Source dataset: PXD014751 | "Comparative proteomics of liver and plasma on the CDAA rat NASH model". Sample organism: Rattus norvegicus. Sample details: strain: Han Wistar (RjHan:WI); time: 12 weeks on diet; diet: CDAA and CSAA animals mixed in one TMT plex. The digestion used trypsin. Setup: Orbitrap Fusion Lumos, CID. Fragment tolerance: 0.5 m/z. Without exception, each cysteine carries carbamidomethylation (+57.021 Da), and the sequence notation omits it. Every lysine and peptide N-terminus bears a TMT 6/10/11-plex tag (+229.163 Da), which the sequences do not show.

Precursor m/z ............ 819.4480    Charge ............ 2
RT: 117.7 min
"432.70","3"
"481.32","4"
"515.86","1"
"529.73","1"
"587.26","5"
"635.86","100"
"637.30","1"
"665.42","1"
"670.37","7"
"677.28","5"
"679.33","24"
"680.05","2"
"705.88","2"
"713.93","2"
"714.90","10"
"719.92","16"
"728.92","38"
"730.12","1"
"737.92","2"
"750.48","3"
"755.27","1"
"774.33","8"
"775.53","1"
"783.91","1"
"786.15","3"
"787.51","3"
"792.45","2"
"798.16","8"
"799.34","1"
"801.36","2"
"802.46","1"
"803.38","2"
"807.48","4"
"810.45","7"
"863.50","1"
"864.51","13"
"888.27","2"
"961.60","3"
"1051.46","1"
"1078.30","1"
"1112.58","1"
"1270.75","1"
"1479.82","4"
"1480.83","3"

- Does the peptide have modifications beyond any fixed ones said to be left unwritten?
  No, none.

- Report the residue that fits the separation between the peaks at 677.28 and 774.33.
  With a residue mass of 97.05, proline (P) matches the gap of 97.05.

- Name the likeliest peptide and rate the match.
  KYGGPPPDSVY - confident

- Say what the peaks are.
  [(481.32, "b5++"), (587.26, "b1+"), (635.86, "b8++"), (670.37, "b9-H2O++"), (677.28, "y6+"), (679.33, "b9++"), (719.92, "b10-H2O++"), (728.92, "b10++"), (750.48, "b2+"), (774.33, "y7+"), (775.53, "y7+ M+1"), (807.48, "b3+"), (810.45, "prec-H2O++"), (864.51, "b4+"), (961.60, "b5+")]

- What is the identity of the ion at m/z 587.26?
  m/z 587.26, ion b1+, the first residue (K), charge 1+.

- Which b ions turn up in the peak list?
  b1, b2, b3, b4, b5, b8, b9 and b10.

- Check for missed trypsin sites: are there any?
  1 left uncut: after K1.

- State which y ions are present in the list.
  y6 and y7.